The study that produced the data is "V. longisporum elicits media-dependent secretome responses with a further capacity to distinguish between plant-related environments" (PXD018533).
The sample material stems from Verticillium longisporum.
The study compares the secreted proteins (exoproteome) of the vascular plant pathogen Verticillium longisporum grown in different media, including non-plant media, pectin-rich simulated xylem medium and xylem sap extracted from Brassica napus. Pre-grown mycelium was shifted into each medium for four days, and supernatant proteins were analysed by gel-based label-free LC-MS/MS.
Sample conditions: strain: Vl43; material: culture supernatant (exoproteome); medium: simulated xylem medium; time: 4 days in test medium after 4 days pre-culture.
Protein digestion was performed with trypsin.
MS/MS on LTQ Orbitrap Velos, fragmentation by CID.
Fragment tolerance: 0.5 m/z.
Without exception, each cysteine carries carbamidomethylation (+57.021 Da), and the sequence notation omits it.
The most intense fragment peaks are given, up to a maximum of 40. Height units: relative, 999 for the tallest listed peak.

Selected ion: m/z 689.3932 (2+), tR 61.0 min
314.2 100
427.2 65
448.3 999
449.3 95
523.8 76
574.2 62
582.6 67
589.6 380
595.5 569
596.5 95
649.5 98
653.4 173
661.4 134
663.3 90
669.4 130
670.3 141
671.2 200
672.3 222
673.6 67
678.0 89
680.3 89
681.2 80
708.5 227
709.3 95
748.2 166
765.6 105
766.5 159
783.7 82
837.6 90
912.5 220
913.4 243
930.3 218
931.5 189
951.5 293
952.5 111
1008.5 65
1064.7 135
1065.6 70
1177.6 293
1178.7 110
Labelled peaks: 448.3 (y4), 595.5 (y5 +F), 708.5 (y6 +I), 837.6 (y7 +E), 951.5 (y8 +N), 1064.7 (y9 +L), 1177.6 (y10 +L), 589.6 (y10++), 314.2 (b3 +TVL), 427.2 (b4 +L), 670.3 (b6 +NE), 783.7 (b7 +I), 523.8 (y9-H2O++), 653.4 (b6-NH3), 765.6 (b7-H2O), 766.5 (b7-NH3), 912.5 (b8-H2O), 913.4 (b8-NH3), 680.3 (prec-H2O++), 449.3 (y4 13C), 596.5 (y5 13C), 709.3 (y6 13C), 952.5 (y8 13C), 1065.6 (y9 13C), 1178.7 (y10 13C)
Likeliest peptide: TVLLNEIFPGFK, 99%
Formula: C67H104N14O17
Precursor mass error: +1.1 ppm
Matched intensity: 73%
Measured neutral mass: 1376.772 Da